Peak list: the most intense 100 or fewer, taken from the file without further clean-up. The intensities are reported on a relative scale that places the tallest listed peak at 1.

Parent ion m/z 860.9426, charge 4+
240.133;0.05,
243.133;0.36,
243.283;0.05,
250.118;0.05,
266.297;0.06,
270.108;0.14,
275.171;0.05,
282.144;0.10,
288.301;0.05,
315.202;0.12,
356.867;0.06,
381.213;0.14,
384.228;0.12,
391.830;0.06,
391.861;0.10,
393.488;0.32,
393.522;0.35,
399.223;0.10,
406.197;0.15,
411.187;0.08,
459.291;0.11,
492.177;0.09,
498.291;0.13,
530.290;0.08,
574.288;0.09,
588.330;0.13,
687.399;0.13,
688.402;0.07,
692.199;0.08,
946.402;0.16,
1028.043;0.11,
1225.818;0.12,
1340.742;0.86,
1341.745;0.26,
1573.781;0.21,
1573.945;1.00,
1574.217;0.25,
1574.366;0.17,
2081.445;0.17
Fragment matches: 275.171 [y2]; 399.223 [y7-H2O++]; 459.291 [y4]; 498.291 [int. PTTVV]; 588.330 [y5]; 687.399 [y6]; 688.402 [y6 iso1]; 946.402 [b8]; 1340.742 [y12]; 1341.745 [y12 iso1]
Matches:
1) TTQELDEEIGETEPTTVVKPLTDVQVEALQK: low, 60%
Precursor neutral mass: 3439.741 Da

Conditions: The sample analysed here came from Schistosoma mansoni. Sample conditions: material: esophageal fragment of adult worm; time: adult, 45 days after mouse infection. Protease: trypsin. The instrument used was Q Exactive HF.